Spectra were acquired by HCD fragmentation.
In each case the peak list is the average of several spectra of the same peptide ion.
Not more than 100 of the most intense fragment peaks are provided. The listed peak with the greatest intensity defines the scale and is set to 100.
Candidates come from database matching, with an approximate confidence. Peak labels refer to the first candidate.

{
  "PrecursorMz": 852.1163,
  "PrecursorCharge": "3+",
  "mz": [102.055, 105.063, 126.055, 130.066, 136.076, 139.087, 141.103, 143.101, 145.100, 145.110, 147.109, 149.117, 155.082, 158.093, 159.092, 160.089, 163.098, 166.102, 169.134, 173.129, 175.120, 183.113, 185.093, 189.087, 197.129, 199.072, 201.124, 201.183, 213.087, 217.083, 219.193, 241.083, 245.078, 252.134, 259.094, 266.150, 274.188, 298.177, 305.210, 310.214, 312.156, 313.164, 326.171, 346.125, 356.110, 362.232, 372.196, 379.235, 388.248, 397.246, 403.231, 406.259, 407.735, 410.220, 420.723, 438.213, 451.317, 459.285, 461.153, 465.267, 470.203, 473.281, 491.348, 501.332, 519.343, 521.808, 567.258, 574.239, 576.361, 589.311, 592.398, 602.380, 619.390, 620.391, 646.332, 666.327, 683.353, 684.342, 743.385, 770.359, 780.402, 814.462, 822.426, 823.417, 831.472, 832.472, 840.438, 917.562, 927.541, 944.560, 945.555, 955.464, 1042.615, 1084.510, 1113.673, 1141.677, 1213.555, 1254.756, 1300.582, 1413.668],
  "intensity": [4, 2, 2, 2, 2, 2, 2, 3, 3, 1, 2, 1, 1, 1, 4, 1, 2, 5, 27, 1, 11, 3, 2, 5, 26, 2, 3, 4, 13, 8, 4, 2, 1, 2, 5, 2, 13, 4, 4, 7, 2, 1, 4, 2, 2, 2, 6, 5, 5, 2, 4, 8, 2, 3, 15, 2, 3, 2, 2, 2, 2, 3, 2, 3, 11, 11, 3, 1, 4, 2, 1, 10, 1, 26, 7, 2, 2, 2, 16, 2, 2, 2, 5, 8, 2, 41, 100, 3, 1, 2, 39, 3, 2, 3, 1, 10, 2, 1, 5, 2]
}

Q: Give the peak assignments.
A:
175.120 y1 +R
274.188 y2 +V
403.231 y3 +E
589.311 y4 +W
646.332 y5 +G
743.385 y6 +P
372.196 y6 2+
840.438 y7 +P
420.723 y7 2+
955.464 y8 +D
1084.510 y9 +E
1213.555 y10 +E
1300.582 y11 +S
1413.668 y12 +L
406.259 b1 +[+304.2054]-T
519.343 b2 +L
620.391 b3 +T
832.472 b5 +PD
945.555 b6 +I
1042.615 b7 +P
1141.677 b8 +V
1254.756 b9 +L
158.093 y1-NH3
822.426 y7-H2O
823.417 y7-NH3
501.332 b2-H2O
602.380 b3-H2O
814.462 b5-H2O
927.541 b6-H2O
491.348 a2
592.398 a3
917.562 a6
1113.673 a8
155.082 internal PG
169.134 internal PV-CO
173.129 internal LS-CO
183.113 internal LS-H2O
185.093 internal PD-CO
189.087 internal SE-CO
197.129 internal PV
199.072 internal SE-H2O
201.124 internal LS
213.087 internal PD
217.083 internal SE
241.083 internal EE-H2O
245.078 internal ED
252.134 internal PPG
259.094 internal EE
310.214 internal IPV
326.171 internal PDI
346.125 internal SEE
397.246 internal PVLS
438.213 internal PPGW
461.153 internal SEED
470.203 internal PGWE
567.258 internal PPGWE
666.327 internal PPGWEV
102.055 immonium E
159.092 immonium W
305.210 whole tag

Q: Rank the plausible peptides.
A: [+304.2054]-TLTPDIPVLSEEDPPGWEVR
Certainty: 99%
Not ruled out: none found

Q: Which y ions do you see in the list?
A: y1, y2, y3, y4, y5, y6, y7, y8, y9, y10, y11 and y12.